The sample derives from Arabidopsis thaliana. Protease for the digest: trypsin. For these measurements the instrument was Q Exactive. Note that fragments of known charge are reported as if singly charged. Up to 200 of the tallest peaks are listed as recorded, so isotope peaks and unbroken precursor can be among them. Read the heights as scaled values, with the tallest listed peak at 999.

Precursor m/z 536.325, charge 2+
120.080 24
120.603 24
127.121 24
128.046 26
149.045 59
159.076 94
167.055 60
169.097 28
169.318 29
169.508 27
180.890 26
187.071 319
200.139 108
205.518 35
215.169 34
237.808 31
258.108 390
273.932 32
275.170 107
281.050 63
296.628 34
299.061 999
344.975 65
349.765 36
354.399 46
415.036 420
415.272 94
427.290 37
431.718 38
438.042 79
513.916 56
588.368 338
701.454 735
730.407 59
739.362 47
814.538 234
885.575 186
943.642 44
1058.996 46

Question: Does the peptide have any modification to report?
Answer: No, none.

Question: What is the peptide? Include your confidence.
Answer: DAAIISLIQK
Posterior probability: 0.99

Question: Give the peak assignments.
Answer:
275.170 → y2
588.368 → y5
701.454 → y6
814.538 → y7
885.575 → y8
187.071 → b2
258.108 → b3
159.076 → a2
427.290 → int(IISL)

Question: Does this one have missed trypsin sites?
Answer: Missed sites: 0.

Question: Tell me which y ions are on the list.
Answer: y2, y5, y6, y7 and y8.

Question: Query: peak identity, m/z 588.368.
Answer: The ion at m/z 588.368 is y5, corresponding to the last 5 residues (SLIQK), charge 1+.

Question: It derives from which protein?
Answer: Trihelix transcription factor GTL1 (GTL1, Q9C882), residues 332 to 341 (not unique: other genes encoding it, 3).